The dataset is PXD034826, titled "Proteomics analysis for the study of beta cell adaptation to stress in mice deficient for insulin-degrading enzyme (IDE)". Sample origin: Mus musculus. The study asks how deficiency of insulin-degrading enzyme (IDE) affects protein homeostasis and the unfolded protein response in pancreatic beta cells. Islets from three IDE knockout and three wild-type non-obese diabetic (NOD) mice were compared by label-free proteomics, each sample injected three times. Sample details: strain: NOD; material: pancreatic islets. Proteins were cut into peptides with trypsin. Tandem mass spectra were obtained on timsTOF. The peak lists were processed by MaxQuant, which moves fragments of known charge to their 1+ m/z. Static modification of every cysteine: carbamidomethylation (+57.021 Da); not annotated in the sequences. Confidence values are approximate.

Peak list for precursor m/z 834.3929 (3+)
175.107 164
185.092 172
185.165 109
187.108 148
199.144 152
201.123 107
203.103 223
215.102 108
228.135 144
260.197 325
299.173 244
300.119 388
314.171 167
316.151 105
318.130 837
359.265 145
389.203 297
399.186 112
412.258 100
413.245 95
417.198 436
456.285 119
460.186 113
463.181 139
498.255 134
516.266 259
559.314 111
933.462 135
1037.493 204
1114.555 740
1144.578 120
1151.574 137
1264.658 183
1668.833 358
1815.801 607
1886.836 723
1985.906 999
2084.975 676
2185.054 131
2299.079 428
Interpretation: TTDVVVAGEFDQGSDEENVQVLK and a sodium ion in place of a proton (+21.982 Da), position not fixed by the fragments
P(correct): 0.40
Other possibilities: none
Measured neutral mass: 2500.157 Da
Labelled peaks:
| m/z | ion |
|---|---|
| 175.107 | a2 |
| 185.092 | b2-H2O |
| 187.108 | internal DV-CO |
| 199.144 | internal VV |
| 203.103 | b2 |
| 215.102 | internal DV |
| 228.135 | internal VQ |
| 260.197 | y2 |
| 300.119 | b3-H2O |
| 314.171 | internal DVV |
| 316.151 | internal TDV |
| 318.130 | b3 |
| 359.265 | y3 |
| 389.203 | a4 |
| 399.186 | b4-H2O |
| 417.198 | b4 |
| 498.255 | b5-H2O |
| 516.266 | b5 |
| 1815.801 | y16 |
| 1886.836 | y17 |
| 1985.906 | y18 |
| 2084.975 | y19 |
| 2299.079 | y21 |